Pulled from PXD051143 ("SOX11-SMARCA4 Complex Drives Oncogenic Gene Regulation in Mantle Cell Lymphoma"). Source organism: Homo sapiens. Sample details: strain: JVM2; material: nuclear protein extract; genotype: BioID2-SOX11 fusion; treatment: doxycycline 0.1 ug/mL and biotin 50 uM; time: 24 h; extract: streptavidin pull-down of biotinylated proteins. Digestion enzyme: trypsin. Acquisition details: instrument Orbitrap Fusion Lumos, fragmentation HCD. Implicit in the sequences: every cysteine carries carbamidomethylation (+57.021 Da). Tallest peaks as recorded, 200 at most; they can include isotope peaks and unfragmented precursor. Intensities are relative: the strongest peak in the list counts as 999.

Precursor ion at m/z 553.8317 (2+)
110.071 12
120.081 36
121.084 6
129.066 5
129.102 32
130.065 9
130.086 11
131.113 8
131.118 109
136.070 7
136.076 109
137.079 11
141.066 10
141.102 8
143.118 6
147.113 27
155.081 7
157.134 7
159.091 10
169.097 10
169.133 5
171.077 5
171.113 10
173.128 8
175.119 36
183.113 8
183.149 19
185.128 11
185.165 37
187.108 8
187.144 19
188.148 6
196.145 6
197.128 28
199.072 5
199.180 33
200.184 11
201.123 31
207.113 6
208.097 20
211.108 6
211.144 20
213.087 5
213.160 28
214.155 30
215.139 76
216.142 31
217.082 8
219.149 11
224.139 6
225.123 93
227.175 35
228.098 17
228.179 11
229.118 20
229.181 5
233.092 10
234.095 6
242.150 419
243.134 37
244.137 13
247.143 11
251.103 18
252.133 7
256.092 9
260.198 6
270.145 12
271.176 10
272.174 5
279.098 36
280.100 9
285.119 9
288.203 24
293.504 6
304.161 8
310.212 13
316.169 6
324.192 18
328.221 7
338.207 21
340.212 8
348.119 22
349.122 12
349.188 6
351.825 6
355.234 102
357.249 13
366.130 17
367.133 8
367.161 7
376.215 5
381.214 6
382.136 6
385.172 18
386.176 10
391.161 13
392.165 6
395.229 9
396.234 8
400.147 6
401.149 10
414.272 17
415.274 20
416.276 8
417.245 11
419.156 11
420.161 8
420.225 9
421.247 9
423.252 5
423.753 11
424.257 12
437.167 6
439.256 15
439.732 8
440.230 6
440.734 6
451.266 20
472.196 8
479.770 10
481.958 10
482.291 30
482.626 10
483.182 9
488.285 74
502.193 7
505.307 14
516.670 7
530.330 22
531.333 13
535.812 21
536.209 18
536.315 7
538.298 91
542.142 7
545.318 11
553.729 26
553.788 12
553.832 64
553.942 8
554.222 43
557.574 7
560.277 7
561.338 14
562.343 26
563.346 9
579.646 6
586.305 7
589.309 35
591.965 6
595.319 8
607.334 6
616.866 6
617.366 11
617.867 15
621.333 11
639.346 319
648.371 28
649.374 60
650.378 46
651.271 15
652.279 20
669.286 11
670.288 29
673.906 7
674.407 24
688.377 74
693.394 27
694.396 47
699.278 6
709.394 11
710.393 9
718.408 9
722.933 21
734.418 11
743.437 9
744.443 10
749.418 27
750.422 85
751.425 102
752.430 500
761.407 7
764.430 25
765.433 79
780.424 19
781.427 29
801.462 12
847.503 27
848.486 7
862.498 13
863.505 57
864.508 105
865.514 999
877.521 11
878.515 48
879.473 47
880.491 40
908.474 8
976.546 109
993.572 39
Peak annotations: 865.514 [y7], 752.430 [y6], 242.150 [b2], 639.346 [y5], 976.546 [y8-NH3], 136.076 [immonium Y], 355.234 [b3], 225.123 [b2-NH3], 538.298 [y4], 215.139 [internal-LT], 488.285 [y8-H2O 2+], 553.832 [precursor 2+], 993.572 [y8], 175.119 [y1], 227.175 [internal-IL], 199.180 [internal-IL-CO], 214.155 [a2], 197.128 [internal-LT-H2O], 847.503 [y7-H2O], 288.203 [y2], 338.207 [b3-NH3], 451.266 [y3], 187.144 [internal-LT-CO], 251.103 [internal-SY], 310.212 [internal-ILT-H2O], 424.257 [y7-H2O 2+], 545.318 [precursor-NH3 2+], 200.184 [internal-IL-CO isotope], 137.079 [immonium Y isotope], 228.179 [internal-IL isotope], 734.418 [y6-H2O], 621.333 [y5-H2O], 233.092 [internal-SY-H2O], 271.176 [y2-NH3], 848.486 [y7-NH3], 328.221 [internal-ILT], 224.139 [b2-H2O], 188.148 [internal-LT-CO isotope]
Assignment: LQILTSYLR
Certainty: 0.99
Formula: C51H87N13O14
Calculated monoisotopic mass: 1105.6495 Da
Error: -0.6 ppm
Bond coverage: 8 of 8
Source protein: G patch domain-containing protein 11 (GPATCH11, Q8N954)
Organism: Homo sapiens
Observed mass: 1105.649 Da
Residues whose order the peaks leave open: none